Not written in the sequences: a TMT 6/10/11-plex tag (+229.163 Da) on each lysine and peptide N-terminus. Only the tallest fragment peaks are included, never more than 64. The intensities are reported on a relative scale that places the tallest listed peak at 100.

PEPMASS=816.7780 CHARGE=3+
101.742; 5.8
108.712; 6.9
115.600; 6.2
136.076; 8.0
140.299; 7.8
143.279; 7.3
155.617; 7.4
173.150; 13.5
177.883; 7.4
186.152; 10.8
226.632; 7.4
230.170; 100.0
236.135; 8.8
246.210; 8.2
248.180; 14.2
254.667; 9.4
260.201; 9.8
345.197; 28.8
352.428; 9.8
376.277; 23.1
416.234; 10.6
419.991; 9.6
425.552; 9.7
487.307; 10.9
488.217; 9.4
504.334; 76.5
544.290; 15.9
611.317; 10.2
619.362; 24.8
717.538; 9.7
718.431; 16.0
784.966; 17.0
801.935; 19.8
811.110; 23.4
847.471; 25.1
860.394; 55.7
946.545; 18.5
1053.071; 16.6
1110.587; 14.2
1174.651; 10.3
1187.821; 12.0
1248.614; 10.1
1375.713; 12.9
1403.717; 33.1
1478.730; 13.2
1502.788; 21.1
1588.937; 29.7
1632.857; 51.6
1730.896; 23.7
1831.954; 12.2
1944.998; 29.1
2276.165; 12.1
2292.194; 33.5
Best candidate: DAQSNDGKEVVEVDQK [0.99]
Chemical formula: C95[13C]12H177N24[15N]3O37 | Precursor mass error: +0.4 ppm | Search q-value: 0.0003 | Measured neutral mass: 2447.312 Da
Ions assigned:
| m/z | ion |
|---|---|
| 376.277 | y1 |
| 504.334 | y2 |
| 619.362 | y3 |
| 718.431 | y4 |
| 847.471 | y5 |
| 946.545 | y6 |
| 1174.651 | y8 |
| 1588.937 | y10 |
| 345.197 | b1 |
| 416.234 | b2 |
| 544.290 | b3 |
| 860.394 | b6 |
| 1403.717 | b9 |
| 1502.788 | b10 |
| 1730.896 | b12 |
| 1944.998 | b14 |
| 487.307 | y2-NH3 |
| 811.110 | precursor-NH3+++ |
| 230.170 | whole tag |

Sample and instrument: The sample comes from Canis lupus familiaris. Sample details: strain: MDCK-II. The proteins had been digested by trypsin. Tandem mass spectra were obtained on Orbitrap Fusion Lumos.